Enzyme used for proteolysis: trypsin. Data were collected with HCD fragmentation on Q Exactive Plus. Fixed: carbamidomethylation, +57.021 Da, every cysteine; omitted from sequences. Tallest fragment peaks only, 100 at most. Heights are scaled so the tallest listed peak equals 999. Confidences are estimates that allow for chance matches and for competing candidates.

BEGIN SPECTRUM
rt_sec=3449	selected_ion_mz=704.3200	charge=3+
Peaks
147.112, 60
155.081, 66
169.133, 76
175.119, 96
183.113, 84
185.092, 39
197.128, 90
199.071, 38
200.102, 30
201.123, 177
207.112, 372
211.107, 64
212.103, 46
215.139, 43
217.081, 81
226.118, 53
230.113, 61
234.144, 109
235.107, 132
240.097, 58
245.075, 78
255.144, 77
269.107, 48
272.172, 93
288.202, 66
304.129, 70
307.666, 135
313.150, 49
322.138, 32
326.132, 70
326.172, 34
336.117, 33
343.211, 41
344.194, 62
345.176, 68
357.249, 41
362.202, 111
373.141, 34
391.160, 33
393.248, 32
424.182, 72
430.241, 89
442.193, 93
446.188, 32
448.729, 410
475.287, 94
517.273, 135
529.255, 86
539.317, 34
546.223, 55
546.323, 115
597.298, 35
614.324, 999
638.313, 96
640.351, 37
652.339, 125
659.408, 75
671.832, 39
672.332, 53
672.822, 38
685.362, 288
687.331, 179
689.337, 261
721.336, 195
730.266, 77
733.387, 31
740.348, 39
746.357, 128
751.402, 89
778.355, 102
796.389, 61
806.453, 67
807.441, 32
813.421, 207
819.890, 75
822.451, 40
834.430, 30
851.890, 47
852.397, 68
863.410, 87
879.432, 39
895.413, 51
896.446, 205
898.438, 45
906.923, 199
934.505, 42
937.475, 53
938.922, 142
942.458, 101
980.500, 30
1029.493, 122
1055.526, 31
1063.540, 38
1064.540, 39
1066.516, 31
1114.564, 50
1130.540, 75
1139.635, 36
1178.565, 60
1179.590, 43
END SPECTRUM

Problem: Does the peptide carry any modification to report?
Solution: Reportable modification: yes; oxidation on M9.

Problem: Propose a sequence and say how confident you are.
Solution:
1) AYSSFNPVM[Oxidation]SDPNRPPCR - 98%

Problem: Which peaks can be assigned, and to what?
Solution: y7++ 448.729, a2 207.112, y5 685.362, y12-CH4SO++ 689.337, y7 896.446, y16-CH4SO++ 906.923, y12++ 721.336, y16++ 938.922, b2 235.107, y13-CH4SO++ 746.357, y13++ 778.355, y1 175.119, y15-CH4SO++ 863.410, y4 529.255, y14-CH4SO++ 819.890, b3-H2O 304.129, y14++ isotope 852.397, int. PVM[Oxidation]SD 546.223, y15++ 895.413, y14++ 851.890, y7-NH3 879.432, b4-H2O 391.160, b3 322.138
Probable second peptide in the scan: GPASEPVLTQTSEQAPSSAPR [z=3] - b2 155.081, b3 226.118, y2 272.172, b4 313.150, y3 343.211, y4 430.241, b5 442.193, y5 517.273, y6 614.324, b7 638.313, b8 751.402, y8 813.421, y9 942.458, b10 980.500, y10 1029.493, y11 1130.540